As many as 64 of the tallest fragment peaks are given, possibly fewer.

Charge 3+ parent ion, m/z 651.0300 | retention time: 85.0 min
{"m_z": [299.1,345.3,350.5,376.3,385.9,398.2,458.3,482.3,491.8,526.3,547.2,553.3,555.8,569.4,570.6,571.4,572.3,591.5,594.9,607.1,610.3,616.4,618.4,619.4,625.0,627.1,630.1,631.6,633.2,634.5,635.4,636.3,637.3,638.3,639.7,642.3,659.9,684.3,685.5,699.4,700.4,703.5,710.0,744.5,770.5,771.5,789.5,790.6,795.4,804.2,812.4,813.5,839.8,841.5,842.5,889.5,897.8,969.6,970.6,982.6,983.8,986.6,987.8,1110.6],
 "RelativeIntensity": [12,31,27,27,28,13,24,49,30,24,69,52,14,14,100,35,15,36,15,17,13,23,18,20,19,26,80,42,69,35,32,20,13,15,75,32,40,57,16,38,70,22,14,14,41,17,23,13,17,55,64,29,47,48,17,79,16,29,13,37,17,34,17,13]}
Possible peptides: {"[+229.1629]-DLIQAAQK[+42.0106]QMAHAVR": "99%"}
Modifications: a TMT 6/10/11-plex tag on the N-terminus and acetylation on K8 | Chemical formula: C81[13C]4H144N25[15N]O24S | Calculated monoisotopic mass: 1950.0672 Da | Mass error: +0.5 ppm | Intensity explained: 47% | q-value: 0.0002 | Source protein: Putative Polycomb group protein ASXL2 (ASXL2, Q76L83) | Protein positions: 1264-1278 | Observed mass: 1950.068 Da | Order taken from the database: D1-L2, I3-Q4
Fragment annotation: 345.3 is y3, 458.3 is b2, 482.3 is y4, 491.8 is y8++, 553.3 is y5, 555.8 is y9++, 570.6 is b8++, 591.5 is y10++, 627.1 is y11++, 684.3 is y6, 685.5 is y6 13C, 699.4 is b4, 770.5 is b5, 771.5 is b5 13C, 804.2 is y14++ or b12++, 812.4 is y7, 813.5 is y7 13C, 839.8 is b13++, 841.5 is b6, 842.5 is b6 13C, 889.5 is b14++, 969.6 is b7, 970.6 is b7 13C, 982.6 is y8, 1110.6 is y9

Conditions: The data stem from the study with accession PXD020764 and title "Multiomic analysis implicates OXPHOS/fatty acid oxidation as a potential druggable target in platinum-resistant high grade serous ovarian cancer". Organism: Homo sapiens. The sample: material: cells; health: high grade serous ovarian cancer; extract: acetyl-lysine peptide enrichment (acetylome); multiplexed conditions: cell line pairs (platinum-sensitive and resistant), carboplatin 8 h, 24 h or vehicle, plus bridge channel. The protein sample was treated with trypsin for digestion. Instrument: Orbitrap Fusion (fragmentation by CID). Expect fragment mass errors of up to 0.5 m/z.